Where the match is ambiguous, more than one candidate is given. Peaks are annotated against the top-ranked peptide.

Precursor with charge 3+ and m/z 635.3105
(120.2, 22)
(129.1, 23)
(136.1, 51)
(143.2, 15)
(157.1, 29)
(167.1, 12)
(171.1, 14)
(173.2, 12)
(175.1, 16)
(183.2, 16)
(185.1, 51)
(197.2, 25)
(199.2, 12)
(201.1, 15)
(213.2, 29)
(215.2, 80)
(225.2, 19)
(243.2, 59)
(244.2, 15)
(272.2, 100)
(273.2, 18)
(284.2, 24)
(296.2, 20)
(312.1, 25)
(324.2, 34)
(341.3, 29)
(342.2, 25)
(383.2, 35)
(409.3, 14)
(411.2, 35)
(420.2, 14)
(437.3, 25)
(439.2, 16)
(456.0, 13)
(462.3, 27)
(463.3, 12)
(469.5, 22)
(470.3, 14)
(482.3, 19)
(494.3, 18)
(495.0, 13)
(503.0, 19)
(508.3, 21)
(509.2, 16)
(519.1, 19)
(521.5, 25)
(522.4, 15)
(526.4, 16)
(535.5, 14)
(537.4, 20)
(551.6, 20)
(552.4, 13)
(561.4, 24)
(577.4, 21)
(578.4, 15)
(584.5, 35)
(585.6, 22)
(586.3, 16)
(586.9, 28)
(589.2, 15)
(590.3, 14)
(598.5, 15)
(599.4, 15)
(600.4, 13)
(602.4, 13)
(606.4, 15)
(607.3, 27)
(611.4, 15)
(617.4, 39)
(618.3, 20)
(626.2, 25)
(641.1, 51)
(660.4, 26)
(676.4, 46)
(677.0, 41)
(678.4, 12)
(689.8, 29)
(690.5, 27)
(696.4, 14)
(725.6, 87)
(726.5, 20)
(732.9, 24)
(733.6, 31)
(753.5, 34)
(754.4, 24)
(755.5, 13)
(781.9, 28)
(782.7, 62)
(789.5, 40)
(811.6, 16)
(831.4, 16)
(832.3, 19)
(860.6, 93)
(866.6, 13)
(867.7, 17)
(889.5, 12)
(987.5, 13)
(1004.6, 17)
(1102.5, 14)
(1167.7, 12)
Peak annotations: immonium Y = 136.1, y1-H2O = 157.1, y1 = 175.1, a2 = 215.2, b2-H2O = 225.2, b2 = 243.2, y2 = 272.2, y3-H3PO4 = 341.3, b4-H2O = 437.3, y3 = 439.2, y7 2+ = 494.3, b5-H2O = 508.3, b5 = 526.4, y9-H3PO4 2+ = 584.5, y10-H3PO4 2+ = 641.1, y11-H3PO4 2+ = 676.4, y10 2+ = 689.8, y5 = 696.4, y11 2+ = 725.6, b12 2+ = 733.6, y12 2+ = 781.9, y13-H3PO4 2+ = 782.7, y13 2+ = 831.4, y7 = 987.5, y8 = 1102.5
Suggested sequence: ELVLALYDYQEKS[Phospho]PR (secure, 99%)
PTMs: phosphorylation on S13; Calculated mass: 1902.9128 Da; Mass error: -1.7 ppm; Explained intensity: 36%; From protein: Spectrin alpha chain, non-erythrocytic 1 (SPTAN1, Q13813); Protein positions: 970-984; Residues the ladder does not order: E1-L2, L6-Y7, Y9-Q10, E11-K12

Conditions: Sampled organism(s): Homo sapiens. Source instrument: Orbitrap Fusion Lumos. Low-resolution MS/MS; allow 0.5 m/z on fragment masses.